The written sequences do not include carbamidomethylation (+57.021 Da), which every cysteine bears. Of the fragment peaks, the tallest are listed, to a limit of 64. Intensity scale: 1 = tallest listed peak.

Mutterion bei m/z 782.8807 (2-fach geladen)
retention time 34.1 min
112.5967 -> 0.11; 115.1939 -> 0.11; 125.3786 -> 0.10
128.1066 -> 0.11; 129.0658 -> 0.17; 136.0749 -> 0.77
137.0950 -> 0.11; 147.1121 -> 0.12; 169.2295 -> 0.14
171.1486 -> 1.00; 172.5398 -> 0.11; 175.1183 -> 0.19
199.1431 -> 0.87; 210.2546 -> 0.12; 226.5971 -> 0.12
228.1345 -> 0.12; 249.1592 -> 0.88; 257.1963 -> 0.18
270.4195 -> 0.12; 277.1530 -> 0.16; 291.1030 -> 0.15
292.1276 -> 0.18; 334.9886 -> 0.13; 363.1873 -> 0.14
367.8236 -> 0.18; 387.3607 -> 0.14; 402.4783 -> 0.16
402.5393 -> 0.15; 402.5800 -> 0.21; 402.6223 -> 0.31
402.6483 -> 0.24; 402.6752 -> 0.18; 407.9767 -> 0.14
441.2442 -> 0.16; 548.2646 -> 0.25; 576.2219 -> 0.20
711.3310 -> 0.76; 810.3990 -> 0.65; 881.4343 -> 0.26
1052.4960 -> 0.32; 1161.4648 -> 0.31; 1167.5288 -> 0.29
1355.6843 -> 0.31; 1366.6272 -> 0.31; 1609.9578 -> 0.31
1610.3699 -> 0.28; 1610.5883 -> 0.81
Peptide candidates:
  VVAGADGNAVYNATDK (prob. 0.99)
Modified residues: none | Formula: C66H105N19O25 | Intensity explained: 46% | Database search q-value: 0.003 | Neutral mass: 1563.747 Da
Fragment assignments:
112.5967 -> 0.11 "unknown"; 115.1939 -> 0.11 "unknown"; 125.3786 -> 0.10 "unknown"
128.1066 -> 0.11 "unknown"; 129.0658 -> 0.17 "int. AG"; 136.0749 -> 0.77 "immonium Y"
137.0950 -> 0.11 "unknown"; 147.1121 -> 0.12 "y1"; 169.2295 -> 0.14 "unknown"
171.1486 -> 1.00 "a2"; 172.5398 -> 0.11 "unknown"; 175.1183 -> 0.19 "unknown"
199.1431 -> 0.87 "b2"; 210.2546 -> 0.12 "unknown"; 226.5971 -> 0.12 "unknown"
228.1345 -> 0.12 "int. VAG"; 249.1592 -> 0.88 "unknown"; 257.1963 -> 0.18 "unknown"
270.4195 -> 0.12 "unknown"; 277.1530 -> 0.16 "unknown"; 291.1030 -> 0.15 "unknown"
292.1276 -> 0.18 "unknown"; 334.9886 -> 0.13 "unknown"; 363.1873 -> 0.14 "y3"
367.8236 -> 0.18 "unknown"; 387.3607 -> 0.14 "unknown"; 402.4783 -> 0.16 "unknown"
402.5393 -> 0.15 "unknown"; 402.5800 -> 0.21 "unknown"; 402.6223 -> 0.31 "unknown"
402.6483 -> 0.24 "unknown"; 402.6752 -> 0.18 "unknown"; 407.9767 -> 0.14 "unknown"
441.2442 -> 0.16 "unknown"; 548.2646 -> 0.25 "y5"; 576.2219 -> 0.20 "unknown"
711.3310 -> 0.76 "y6"; 810.3990 -> 0.65 "y7"; 881.4343 -> 0.26 "y8"
1052.4960 -> 0.32 "y10"; 1161.4648 -> 0.31 "unknown"; 1167.5288 -> 0.29 "y11"
1355.6843 -> 0.31 "unknown"; 1366.6272 -> 0.31 "y14"; 1609.9578 -> 0.31 "unknown"
1610.3699 -> 0.28 "unknown"; 1610.5883 -> 0.81 "unknown"

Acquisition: Organism(s): Schistosoma mansoni. The sample: material: esophageal fragment of adult worm; time: adult, 45 days after mouse infection. Proteins were proteolysed with trypsin. Acquisition was done on Q Exactive HF.